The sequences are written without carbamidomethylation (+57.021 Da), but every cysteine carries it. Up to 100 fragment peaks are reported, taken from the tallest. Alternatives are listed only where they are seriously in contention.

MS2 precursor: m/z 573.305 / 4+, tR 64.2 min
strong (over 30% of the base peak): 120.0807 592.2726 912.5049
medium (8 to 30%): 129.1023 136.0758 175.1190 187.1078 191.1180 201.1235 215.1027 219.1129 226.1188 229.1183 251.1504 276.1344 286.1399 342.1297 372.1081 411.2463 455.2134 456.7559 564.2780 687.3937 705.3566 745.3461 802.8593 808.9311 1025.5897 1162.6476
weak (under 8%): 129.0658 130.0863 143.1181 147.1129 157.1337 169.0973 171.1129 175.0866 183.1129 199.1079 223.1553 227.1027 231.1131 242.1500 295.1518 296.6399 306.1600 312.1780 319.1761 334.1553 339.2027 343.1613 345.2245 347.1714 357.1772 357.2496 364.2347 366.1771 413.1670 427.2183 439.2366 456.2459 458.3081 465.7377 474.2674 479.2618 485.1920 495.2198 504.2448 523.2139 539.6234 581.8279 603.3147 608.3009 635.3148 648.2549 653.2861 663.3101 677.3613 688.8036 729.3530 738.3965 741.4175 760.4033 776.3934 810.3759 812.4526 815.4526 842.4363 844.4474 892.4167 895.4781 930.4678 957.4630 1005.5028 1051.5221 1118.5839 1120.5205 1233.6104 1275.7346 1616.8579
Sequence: VDIGAFAPEDIHIPQIYVHR
ID confidence: almost certain
Formula: C106H160N28O29
Share of listed intensity explained: 59%
Cleavages seen: 14 of 19
Source protein: Succinyl-CoA:3-ketoacid coenzyme A transferase 1, mitochondrial (OXCT1, P55809)
Residues: 249-268
Observed mass: 2289.191 Da
Stretches of unproven order: V1-D2, I3-A5, E9-D10, I16-Y17
Identified fragments: 120.0807 imm(F); 136.0758 imm(Y); 175.1190 y1; 187.1078 a2; 215.1027 b2; 242.1500 int(IGA); 276.1344 int(GAF); 286.1399 int(DIG); 295.1518 y2-NH3; 312.1780 y2; 339.2027 int(IPQ); 342.1297 int(PED); 347.1714 int(GAFA); 357.1772 int(DIGA); 364.2347 int(IHI); 366.1771 int(DIH); 411.2463 y3; 413.1670 int(APED); 455.2134 int(PEDI); 456.2459 b5; 456.7559 y7^2; 479.2618 int(DIHI); 495.2198 int(EDIH); 539.6234 y13^3; 581.8279 y9^2; 592.2726 int(PEDIH); 603.3147 b6; 687.3937 y5; 705.3566 int(PEDIHI); 738.3965 int(PQIYVH); 760.4033 y12^2; 808.9311 y13^2; 815.4526 y6; 844.4474 y14^2; 895.4781 y7-NH3; 912.5049 y7; 1025.5897 y8; 1162.6476 y9; 1275.7346 y10; 1616.8579 y13

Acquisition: The sample was obtained from Homo sapiens. Recorded for this sample: clinical group: histologically normal; time: adult; material: natural killer cells; extract: basic reversed-phase peptide fractionation; method: basic reversed-phase fractionation, LTQ Orbitrap Elite; fraction: 22. Fragmentation = HCD.